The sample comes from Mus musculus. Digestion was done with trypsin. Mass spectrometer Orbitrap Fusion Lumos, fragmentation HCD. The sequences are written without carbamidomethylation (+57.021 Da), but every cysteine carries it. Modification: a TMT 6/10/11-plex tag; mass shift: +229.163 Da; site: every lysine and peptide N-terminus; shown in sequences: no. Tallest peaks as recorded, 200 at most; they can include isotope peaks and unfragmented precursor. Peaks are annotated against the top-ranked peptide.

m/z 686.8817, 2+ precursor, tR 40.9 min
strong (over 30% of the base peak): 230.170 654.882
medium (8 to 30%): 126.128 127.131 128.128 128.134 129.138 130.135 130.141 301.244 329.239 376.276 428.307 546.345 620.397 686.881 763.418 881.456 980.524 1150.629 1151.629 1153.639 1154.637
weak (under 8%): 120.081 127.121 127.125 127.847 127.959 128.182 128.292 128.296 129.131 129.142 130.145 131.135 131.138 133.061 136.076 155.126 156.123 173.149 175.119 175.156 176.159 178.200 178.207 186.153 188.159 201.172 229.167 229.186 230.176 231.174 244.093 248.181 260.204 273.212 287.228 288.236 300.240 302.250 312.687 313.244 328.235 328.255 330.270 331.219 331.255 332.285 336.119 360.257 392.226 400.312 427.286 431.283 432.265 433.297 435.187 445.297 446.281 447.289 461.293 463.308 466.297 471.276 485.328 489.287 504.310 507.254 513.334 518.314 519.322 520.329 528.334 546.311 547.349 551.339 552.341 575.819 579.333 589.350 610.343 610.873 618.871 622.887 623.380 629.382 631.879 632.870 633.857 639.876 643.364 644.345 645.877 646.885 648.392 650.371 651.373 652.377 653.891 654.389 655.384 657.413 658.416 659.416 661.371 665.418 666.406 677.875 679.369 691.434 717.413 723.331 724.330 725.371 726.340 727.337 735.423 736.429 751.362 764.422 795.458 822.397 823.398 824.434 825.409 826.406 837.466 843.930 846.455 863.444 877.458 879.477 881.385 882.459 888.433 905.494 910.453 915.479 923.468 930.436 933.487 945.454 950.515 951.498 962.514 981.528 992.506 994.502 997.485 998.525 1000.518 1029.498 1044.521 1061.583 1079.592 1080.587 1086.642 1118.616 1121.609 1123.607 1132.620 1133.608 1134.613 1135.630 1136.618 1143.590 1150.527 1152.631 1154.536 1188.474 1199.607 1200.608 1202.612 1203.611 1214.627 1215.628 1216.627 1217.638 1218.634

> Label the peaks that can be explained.
654.88  precursor-CH4SO++
230.17  intact tag
980.52  y7-CH4SO+
329.24  b1+
126.13  reporter ion
128.13  reporter ion
130.14  reporter ion
763.42  b5+
881.46  y6-CH4SO+
301.24  a1+
546.35  y3-CH4SO+
127.13  reporter ion
428.31  b2+
128.13  reporter ion
130.14  reporter ion
376.28  y1+
686.88  precursor++
129.14  reporter ion
620.40  a4+
129.13  reporter ion
735.42  a5+
131.14  reporter ion
127.13  reporter ion
463.31  y2+
485.33  b3+
661.37  y4-CH4SO+
648.39  b4+
400.31  a2+
824.43  y5-CH4SO+
933.49  b7-CH4SO+
846.46  b6-CH4SO+
945.45  y6+
655.38  precursor-CH4SO++ isotope
1044.52  y7+
610.34  y3+
136.08  immonium Y
446.28  y2-NH3+
981.53  y7-CH4SO+ isotope
725.37  y4+
336.12  int(GYD)
677.88  precursor-H2O++
910.45  b6+
764.42  b5+ isotope
445.30  y2-H2O+
547.35  y3-CH4SO+ isotope
997.49  b7+
130.15  reporter ion
736.43  a5+ isotope
231.17  intact tag isotope
131.14  reporter ion
129.14  reporter ion
302.25  a1+ isotope
882.46  a6+
888.43  y5+
435.19  int(VGYD)
127.12  reporter ion

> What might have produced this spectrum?
VVGYDM[Oxidation]SK, 99%